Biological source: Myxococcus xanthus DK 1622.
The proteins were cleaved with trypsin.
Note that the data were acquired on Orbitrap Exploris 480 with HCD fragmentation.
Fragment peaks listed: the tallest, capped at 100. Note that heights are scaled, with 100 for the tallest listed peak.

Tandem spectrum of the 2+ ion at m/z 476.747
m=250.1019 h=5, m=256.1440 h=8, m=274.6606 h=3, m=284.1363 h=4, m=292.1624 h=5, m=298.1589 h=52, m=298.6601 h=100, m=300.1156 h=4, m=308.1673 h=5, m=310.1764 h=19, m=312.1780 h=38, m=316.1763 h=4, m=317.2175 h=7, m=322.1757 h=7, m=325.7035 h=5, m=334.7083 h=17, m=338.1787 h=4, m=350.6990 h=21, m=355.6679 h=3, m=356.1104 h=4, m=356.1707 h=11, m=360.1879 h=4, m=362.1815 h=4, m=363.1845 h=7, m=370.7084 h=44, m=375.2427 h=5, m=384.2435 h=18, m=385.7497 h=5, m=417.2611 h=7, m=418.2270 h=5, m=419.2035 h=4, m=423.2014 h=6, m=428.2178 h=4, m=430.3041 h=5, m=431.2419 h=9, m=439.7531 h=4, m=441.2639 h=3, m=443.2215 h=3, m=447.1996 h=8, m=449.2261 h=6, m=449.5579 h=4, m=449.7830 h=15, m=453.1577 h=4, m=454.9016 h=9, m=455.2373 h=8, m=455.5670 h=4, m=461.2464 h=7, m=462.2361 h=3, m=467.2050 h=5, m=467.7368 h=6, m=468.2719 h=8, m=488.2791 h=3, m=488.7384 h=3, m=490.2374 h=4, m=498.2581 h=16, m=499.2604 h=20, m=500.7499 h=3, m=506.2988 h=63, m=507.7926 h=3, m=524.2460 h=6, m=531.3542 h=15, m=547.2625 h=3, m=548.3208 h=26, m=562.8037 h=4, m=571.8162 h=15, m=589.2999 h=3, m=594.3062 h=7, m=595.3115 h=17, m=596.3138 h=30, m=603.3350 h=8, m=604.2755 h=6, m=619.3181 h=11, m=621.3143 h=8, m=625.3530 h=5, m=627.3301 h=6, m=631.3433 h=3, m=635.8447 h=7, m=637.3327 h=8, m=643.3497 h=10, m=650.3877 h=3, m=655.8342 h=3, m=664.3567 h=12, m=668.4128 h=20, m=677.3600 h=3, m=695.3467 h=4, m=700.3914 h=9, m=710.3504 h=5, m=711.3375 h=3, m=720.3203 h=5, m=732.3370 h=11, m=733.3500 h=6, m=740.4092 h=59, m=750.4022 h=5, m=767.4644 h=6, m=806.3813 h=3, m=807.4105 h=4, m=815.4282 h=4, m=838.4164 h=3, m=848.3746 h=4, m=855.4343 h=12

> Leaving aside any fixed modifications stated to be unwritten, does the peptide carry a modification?
No.

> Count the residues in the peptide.
8 amino acid residues.

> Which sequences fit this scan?
PDPHPVYK (confidence 99%)

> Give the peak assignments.
310.1764 -> y(2) +YK | 506.2988 -> y(4) +PV | 643.3497 -> y(5) +H | 322.1757 -> y(5)²⁺ | 740.4092 -> y(6) +P | 370.7084 -> y(6)²⁺ | 855.4343 -> y(7) +D | 428.2178 -> y(7)²⁺ | 447.1996 -> b(4) | 806.3813 -> b(7) +PVY | 838.4164 -> y(7)-NH3 | 419.2035 -> a(4) | 467.7368 -> p-H2O²⁺ | 431.2419 -> internal-PHPV | 594.3062 -> internal-PHPVY